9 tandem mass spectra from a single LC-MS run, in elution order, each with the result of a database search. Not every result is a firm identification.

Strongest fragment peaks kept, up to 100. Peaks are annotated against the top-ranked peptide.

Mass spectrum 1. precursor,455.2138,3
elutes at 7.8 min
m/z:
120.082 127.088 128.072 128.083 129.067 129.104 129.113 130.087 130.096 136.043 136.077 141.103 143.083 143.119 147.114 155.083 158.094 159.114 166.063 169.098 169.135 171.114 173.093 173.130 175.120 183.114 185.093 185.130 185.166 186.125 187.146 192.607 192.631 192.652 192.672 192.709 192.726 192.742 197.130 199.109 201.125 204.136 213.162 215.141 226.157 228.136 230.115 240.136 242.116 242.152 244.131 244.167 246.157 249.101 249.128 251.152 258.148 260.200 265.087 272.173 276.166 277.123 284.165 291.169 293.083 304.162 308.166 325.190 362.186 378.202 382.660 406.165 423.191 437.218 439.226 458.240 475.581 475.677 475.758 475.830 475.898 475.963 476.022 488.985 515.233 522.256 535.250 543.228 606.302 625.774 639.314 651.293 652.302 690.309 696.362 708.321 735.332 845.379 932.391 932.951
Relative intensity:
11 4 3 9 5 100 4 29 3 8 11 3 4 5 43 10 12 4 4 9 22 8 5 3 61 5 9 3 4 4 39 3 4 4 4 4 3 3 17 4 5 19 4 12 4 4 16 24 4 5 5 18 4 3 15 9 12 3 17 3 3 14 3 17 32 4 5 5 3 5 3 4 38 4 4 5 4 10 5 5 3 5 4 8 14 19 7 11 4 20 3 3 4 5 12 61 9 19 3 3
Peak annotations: y1-H2O+ 129.104, y1-NH3+ 130.087, y1+ 147.114, y2-H2O+ 186.125, y2+ 204.136, a2+ 249.128, b2+ 277.123, y3+ 291.169, y4+ 378.202, b3+ 406.165, y9++ 423.191, int(ELHG) 437.218, y6+ 522.256, y11-H2O++ 535.250, int(M[Dioxidation]ELH) 543.228, y12++ 625.774, y7+ 651.293, y8-H2O+ 690.309, y8+ 708.321, y9+ 845.379
Best match: LM[Dioxidation]ELHGEGSSSGK
Assignment confidence: good, 90%
PTMs: dioxidation on M2; Chemical formula: C54H90N16O23S; Calculated mass: 1362.6085 Da; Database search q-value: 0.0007; Order not shown by the fragments: G8-S9

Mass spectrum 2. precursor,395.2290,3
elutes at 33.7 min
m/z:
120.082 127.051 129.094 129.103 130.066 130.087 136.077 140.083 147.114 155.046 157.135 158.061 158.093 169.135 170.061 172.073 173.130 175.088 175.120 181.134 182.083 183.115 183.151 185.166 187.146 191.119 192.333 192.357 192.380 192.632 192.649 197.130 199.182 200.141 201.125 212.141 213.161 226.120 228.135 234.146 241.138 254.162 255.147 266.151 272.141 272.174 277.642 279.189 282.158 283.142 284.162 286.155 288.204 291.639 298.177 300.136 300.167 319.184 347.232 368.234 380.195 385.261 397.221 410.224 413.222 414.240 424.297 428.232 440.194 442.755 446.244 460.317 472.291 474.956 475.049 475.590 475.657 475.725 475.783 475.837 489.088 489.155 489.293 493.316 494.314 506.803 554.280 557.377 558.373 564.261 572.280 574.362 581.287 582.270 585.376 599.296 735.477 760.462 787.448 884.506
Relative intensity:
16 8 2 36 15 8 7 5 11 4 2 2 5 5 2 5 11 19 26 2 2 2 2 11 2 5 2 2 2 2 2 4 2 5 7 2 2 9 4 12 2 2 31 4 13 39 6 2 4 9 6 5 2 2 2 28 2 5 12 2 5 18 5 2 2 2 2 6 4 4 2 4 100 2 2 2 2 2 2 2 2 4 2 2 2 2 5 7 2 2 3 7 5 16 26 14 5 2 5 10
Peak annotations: b2-NH3+ 155.046, y1-NH3+ 158.093, b2+ 172.073, int(IS-CO) 173.130, y1+ 175.120, int(IS-H2O) 183.115, int(IS) 201.125, y4-NH3++ 228.135, y2-H2O+ 254.162, y2-NH3+ 255.147, int(PW[Oxidation]-CO) 272.141, y2+ 272.174, b3-H2O+ 282.158, b3-NH3+ 283.142, b5-NH3++ 291.639, int(SLP) 298.177, int(PW[Oxidation]) 300.136, b3+ 300.167, y3-NH3+ 368.234, b4-NH3+ 380.195, y3+ 385.261, b4+ 397.221, int(PW[Oxidation]I) 413.222, int(KPW[Oxidation]) 428.232, y7++ 442.755, y4+ 472.291, y8++ 506.803, b5-H2O+ 581.287, b5-NH3+ 582.270, y5+ 585.376, b5+ 599.296, y6+ 787.448, y7+ 884.506
Best match: GNKPW[Oxidation]ISLPR
Assignment confidence: fair, 75%

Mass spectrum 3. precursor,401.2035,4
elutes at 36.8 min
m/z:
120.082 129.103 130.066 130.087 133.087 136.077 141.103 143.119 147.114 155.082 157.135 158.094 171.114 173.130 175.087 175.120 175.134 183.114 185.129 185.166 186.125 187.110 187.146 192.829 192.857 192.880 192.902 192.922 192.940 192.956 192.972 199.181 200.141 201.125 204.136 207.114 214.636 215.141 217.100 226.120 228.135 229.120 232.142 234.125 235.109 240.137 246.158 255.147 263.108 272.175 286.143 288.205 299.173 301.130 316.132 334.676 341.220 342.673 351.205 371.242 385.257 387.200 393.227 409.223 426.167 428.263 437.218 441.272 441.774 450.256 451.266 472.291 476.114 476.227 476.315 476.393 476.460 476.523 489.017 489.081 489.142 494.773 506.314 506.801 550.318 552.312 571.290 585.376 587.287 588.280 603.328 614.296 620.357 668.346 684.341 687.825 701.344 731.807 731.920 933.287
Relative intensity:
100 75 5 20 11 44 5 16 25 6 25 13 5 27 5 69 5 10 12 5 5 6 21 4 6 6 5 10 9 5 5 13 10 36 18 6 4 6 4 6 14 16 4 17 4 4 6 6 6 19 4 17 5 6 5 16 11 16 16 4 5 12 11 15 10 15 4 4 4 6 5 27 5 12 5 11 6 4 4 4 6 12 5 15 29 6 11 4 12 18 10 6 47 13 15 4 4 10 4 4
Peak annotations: imm. F 120.082, y1-H2O+ 129.103, y1-NH3+ 130.087, imm. Y 136.077, y1+ 147.114, y2-H2O+ 186.125, y2-NH3+ 187.110, a2+ 200.141, y2+ 204.136, b2+ 228.135, y6++ 342.673, y3+ 351.205, y5+ 571.290, y10++ 614.296, y6+ 684.341, y11++ 687.825
Best match: INFDKYHP[Oxidation]GYFGK
Assignment confidence: fair, 65%

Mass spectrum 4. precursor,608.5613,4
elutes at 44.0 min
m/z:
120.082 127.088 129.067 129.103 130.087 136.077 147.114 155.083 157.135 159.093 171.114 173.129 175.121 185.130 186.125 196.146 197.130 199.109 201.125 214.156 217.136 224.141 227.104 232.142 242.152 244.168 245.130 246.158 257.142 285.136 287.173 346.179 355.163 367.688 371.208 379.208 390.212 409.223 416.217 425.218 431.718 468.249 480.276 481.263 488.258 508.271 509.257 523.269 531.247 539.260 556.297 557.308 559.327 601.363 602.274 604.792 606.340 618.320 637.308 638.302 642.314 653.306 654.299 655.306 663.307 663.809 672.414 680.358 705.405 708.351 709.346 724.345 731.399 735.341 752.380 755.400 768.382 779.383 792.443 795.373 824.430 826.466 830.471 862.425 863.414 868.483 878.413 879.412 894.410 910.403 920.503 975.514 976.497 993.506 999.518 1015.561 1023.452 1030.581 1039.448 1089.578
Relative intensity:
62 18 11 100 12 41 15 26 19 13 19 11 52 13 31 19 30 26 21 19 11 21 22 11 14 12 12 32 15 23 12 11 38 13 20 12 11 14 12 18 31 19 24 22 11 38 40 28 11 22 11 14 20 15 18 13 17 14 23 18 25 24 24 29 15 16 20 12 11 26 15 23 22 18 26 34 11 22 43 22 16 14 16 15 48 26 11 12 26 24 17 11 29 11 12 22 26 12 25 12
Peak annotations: none
Best match: unidentified

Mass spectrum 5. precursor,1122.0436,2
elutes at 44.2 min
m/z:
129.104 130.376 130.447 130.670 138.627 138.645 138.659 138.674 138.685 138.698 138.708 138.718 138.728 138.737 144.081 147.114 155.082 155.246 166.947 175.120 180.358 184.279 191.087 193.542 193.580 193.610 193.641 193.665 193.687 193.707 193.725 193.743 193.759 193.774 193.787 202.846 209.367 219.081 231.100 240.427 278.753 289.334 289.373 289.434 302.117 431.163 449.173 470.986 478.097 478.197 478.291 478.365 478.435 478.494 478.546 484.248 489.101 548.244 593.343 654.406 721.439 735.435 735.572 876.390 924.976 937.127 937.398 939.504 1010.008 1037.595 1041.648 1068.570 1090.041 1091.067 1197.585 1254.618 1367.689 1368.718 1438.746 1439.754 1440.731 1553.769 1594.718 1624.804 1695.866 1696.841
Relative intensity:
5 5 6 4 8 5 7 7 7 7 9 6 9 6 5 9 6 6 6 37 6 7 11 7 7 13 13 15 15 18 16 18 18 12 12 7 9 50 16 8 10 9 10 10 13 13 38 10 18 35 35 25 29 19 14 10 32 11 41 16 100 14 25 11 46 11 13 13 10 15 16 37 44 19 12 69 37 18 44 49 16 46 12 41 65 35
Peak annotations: b2-CH4SO+ 155.082, y1+ 175.120, a2+ 191.087, b2+ 219.081, b3-H2O+ 302.117, b4-H2O+ 431.163, b4+ 449.173, b5+ 548.244, y5+ 593.343, y6+ 721.439, b9+ 876.390, y7+ 939.504, parent-CH4SO++ 1090.041, y9+ 1197.585, y10+ 1254.618, y11+ 1367.689, y12+ 1438.746, y12+ isotope 1439.754, y13+ 1553.769, y14+ 1624.804
Best match: M[Oxidation]ATEVAADALGEEW[Dioxidation]KGYVVR
Assignment confidence: good, 90%
PTMs: oxidation on M1 and dioxidation on W14; Chemical formula: C97H151N25O34S; Calculated mass: 2242.0576 Da; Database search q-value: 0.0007; Order not shown by the fragments: M1-A2, T3-E4, G16-V19

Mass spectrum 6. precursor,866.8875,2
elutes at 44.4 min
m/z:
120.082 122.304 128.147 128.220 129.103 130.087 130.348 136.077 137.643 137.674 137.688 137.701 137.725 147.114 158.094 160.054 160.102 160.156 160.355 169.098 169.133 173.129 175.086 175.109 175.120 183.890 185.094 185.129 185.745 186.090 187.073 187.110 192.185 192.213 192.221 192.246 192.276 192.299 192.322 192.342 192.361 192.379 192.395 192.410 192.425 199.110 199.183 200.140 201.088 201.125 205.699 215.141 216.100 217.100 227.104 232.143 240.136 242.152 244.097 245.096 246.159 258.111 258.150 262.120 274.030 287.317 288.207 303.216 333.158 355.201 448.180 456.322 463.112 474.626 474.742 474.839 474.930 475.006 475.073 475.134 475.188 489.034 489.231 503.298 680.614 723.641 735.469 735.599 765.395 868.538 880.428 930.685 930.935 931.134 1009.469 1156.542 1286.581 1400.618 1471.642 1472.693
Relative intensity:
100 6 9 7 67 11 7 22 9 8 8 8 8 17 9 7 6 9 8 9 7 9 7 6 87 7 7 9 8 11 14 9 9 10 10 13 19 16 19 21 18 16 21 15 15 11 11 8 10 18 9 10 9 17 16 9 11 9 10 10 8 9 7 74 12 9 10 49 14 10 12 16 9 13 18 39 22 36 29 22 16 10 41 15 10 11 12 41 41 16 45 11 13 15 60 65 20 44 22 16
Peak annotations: imm. F 120.082, y1-NH3+ 158.094, y1+ 175.120, b2-NH3+ 245.096, b2+ 262.120, y2+ 303.216, b3+ 333.158, b4+ 448.180, y4+ 503.298, y6+ 765.395, y7+ 880.428, y8+ 1009.469, y9+ 1156.542, y11+ 1400.618, y12+ 1471.642
Best match: FNADEFEDM[Dioxidation]VAEKR
Assignment confidence: good, 90%
PTMs: dioxidation on M9; Chemical formula: C73H109N19O28S; Calculated mass: 1731.7410 Da; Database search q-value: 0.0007; Order not shown by the fragments: F1-N2, M9-V10, A11-E12

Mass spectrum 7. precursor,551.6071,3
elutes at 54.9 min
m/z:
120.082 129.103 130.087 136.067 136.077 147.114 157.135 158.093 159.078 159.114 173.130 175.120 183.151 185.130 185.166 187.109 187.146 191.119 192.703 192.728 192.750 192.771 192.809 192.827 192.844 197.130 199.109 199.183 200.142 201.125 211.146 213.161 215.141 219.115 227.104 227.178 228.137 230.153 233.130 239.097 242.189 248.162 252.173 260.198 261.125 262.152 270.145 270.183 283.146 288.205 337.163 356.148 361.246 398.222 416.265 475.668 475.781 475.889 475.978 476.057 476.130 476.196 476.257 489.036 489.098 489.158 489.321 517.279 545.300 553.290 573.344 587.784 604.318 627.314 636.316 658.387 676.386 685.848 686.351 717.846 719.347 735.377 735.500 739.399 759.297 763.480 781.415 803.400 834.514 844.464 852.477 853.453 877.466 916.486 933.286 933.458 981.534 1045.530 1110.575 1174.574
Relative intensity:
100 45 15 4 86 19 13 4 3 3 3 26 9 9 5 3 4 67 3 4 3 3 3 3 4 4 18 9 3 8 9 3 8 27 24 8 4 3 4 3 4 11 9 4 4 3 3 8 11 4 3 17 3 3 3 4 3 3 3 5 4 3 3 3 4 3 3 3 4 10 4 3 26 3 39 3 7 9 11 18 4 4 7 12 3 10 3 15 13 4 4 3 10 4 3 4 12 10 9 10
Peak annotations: imm. F 120.082, y1-H2O+ 129.103, y1-NH3+ 130.087, imm. Y 136.077, y1+ 147.114, int(IS-CO) 173.130, int(VL-CO) 185.166, int(LT-CO) 187.146, a2+ 191.119, int(LT-H2O) 197.130, int(PE-CO) 199.109, int(IS) 201.125, int(VL) 213.161, int(LT) 215.141, b2+ 219.115, int(PE) 227.104, y2-H2O+ 230.153, int(YP-CO) 233.130, y2+ 248.162, int(YP) 261.125, y3+ 361.246, y10++ 587.784, y11-CH4SO++ 604.318, y11-H2O++ 627.314, y11++ 636.316, y12-CH4SO++ 685.848, y12-CH4SO++ isotope 686.351, y12++ 717.846, b6+ 759.297, y7+ 781.415, y8-NH3+ 877.466, y9-CH4SO+ 981.534, y9+ 1045.530, y10-CH4SO+ 1110.575, y10+ 1174.574
Best match: AFYPEEISSM[Oxidation]VLTK + a sodium ion in place of a proton (+21.982 Da) (site open)
Assignment confidence: good, 90%

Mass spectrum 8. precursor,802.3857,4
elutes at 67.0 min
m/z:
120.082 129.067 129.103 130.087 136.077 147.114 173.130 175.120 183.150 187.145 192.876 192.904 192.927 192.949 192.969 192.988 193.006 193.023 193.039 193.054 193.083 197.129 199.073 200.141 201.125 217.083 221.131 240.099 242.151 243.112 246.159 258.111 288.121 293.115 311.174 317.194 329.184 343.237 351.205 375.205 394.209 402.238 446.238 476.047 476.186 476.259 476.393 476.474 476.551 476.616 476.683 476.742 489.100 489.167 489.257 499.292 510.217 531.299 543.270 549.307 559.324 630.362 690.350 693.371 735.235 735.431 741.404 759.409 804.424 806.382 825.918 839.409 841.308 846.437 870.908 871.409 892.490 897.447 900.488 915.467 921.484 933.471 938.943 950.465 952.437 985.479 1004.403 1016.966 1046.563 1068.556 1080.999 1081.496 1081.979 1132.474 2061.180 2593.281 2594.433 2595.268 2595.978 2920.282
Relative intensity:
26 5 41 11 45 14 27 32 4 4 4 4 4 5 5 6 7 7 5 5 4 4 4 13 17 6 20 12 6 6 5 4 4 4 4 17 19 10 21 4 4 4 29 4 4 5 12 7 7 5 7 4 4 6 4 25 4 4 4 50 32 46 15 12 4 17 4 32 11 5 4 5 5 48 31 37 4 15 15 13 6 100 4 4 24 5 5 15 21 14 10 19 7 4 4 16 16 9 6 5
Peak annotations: imm. F 120.082, imm. Y 136.077, int(LS-CO) 173.130, y1+ 175.120, int(SE-H2O) 199.073, b2+ 200.141, int(LS) 201.125, int(SE) 217.083, int(EQ-H2O) 240.099, int(QL) 242.151, y2+ 246.159, int(EQ) 258.111, int(SEA) 288.121, int(EY) 293.115, int(QLS-H2O) 311.174, y3+ 317.194, int(QLS) 329.184, b7++ 394.209, y4+ 446.238, y5+ 559.324, y6+ 630.362, b6+ 690.350, y7-H2O+ 741.404, y7+ 759.409, b15++ 806.382, y8+ 846.437, b16++ 870.908, b16++ isotope 871.409, b8+ 900.488, y9-H2O+ 915.467, y9+ 933.471, b17++ 952.437, b18++ 1016.966, y10+ 1046.563, b19++ 1080.999, b19++ isotope 1081.496
Best match: AKVDEFPLGGHMVS[Formyl]DEYEQLSSEALEAAR
Assignment confidence: fair, 80%

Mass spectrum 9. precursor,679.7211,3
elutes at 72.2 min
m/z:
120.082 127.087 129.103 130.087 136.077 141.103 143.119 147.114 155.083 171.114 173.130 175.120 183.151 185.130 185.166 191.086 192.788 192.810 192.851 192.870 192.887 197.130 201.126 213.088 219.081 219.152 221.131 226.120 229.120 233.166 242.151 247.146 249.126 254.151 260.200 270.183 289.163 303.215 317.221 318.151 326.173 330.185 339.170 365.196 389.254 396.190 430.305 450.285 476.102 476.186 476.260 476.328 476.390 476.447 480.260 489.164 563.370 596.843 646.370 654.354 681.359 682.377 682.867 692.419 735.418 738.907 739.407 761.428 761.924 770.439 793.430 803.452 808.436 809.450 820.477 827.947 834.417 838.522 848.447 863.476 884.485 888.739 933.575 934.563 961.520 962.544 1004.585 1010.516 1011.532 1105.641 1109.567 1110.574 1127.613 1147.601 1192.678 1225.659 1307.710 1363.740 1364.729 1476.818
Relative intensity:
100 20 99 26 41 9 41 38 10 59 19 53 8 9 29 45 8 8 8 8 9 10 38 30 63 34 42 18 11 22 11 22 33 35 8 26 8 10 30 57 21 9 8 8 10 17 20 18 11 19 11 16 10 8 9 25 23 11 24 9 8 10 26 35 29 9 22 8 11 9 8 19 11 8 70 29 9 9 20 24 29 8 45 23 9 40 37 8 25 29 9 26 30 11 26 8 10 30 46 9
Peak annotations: y1-H2O+ 129.103, y1-NH3+ 130.087, imm. Y 136.077, a2+ 143.119, y1+ 147.114, b2+ 171.114, y2+ 260.200, b3+ 270.183, y3+ 317.221, y4+ 430.305, y13-H2O++ 761.428, y13-NH3++ 761.924, y13++ 770.439, y14++ 827.947, y15++ 884.485, y8+ 934.563, y17++ 962.544
Best match: IGVLDEGKM[Dioxidation]KLDYILGLK
Assignment confidence: good, 85%
PTMs: dioxidation on M9; Chemical formula: C92H157N21O28S; Calculated mass: 2036.1228 Da; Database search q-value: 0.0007; Order not shown by the fragments: E6-K10, L11-I14

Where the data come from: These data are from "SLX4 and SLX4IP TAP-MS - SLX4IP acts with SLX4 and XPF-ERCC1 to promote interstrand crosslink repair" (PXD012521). Sample species: Homo sapiens. The protease here was trypsin. MS2 spectra: HCD, acquired on Q Exactive.